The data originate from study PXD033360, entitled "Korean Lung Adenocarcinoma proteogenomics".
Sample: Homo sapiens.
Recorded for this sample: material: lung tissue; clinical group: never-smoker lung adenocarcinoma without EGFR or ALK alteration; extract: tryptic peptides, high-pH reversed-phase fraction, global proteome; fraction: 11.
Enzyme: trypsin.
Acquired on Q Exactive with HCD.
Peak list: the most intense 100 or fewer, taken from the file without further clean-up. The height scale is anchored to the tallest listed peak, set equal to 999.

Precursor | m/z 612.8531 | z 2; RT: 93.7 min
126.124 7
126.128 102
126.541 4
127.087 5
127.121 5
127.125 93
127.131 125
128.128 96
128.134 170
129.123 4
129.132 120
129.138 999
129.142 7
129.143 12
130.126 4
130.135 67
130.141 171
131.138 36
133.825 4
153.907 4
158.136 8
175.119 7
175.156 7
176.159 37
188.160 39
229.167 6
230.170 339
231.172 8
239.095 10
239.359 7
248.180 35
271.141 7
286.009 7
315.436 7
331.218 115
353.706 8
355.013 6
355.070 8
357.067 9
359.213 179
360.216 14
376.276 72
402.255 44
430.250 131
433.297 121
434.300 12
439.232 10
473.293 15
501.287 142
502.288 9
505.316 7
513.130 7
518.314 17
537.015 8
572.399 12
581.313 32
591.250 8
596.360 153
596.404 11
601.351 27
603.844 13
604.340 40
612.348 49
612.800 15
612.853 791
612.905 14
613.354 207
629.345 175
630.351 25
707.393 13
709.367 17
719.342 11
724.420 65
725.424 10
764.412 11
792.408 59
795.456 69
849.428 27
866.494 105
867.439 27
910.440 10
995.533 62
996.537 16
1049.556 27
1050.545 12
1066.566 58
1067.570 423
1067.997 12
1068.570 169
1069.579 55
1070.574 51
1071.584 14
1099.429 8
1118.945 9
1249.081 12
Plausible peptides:
#1 [+229.1629]-EAAQYGK[+229.1629] [99%]
PTMs: a TMT 6/10/11-plex tag on the N-terminus and a TMT 6/10/11-plex tag on K7
Elemental formula: C49[13C]8H91N11[15N]2O16
Monoisotopic mass: 1223.6916 Da
Error: +0.1 ppm
Bonds covered: 6 of 6
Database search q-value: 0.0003
Protein's organism: Homo sapiens
Neutral mass: 1223.692 Da
Order not shown by the fragments: none
Labelled peaks: 126.124 tag reporter, 126.128 tag reporter, 127.121 tag reporter, 127.125 tag reporter, 127.131 tag reporter, 128.128 tag reporter, 128.134 tag reporter, 129.132 tag reporter, 129.138 tag reporter, 129.142 tag reporter, 129.143 tag reporter, 130.135 tag reporter, 130.141 tag reporter, 131.138 tag reporter, 230.170 intact tag, 231.172 intact tag isotope, 271.141 AAQ internal, 331.218 a1, 359.213 b1, 360.216 b1 isotope, 376.276 y1, 402.255 a2, 430.250 b2, 433.297 y2, 434.300 y2 isotope, 473.293 a3, 501.287 b3, 502.288 b3 isotope, 596.360 y3, 601.351 a4, 603.844 precursor-H2O++, 604.340 precursor-NH3++, 612.853 precursor++, 613.354 precursor++ isotope, 629.345 b4, 630.351 b4 isotope, 707.393 y4-NH3, 724.420 y4, 725.424 y4 isotope, 764.412 a5, 792.408 b5, 795.456 y5, 849.428 b6, 866.494 y6